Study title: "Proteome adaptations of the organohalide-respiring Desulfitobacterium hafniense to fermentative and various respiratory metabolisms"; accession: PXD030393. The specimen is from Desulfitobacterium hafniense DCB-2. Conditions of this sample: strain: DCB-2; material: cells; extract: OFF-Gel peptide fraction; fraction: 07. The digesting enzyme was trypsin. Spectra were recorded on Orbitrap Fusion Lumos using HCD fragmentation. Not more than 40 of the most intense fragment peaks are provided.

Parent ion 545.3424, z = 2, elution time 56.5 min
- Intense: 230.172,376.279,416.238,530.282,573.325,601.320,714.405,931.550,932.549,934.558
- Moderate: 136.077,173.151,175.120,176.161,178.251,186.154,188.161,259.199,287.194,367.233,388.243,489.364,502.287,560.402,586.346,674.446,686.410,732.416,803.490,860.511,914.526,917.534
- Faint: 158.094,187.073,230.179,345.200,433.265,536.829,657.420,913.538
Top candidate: (+229.16)-GGIEAGK(+229.16), probability 90%
Chemical formula: C42[13C]8H86N10[15N]2O14
Matched intensity: 30%
Bonds covered: 3 of 6
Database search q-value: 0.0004
Protein match: O-acetylhomoserine/O-acetylserine sulfhydrylase (Dhaf_1146, B8G0Z0)
Observed mass: 1088.670 Da
Order not shown by the fragments: G2-E4, A5-G6
Fragment assignments:
y1: 376.279
y6: 803.490
b1: 287.194
b4: 586.346
b6: 714.405
a1: 259.199
a6: 686.410
p-NH3++: 536.829
cleaved tag: 230.172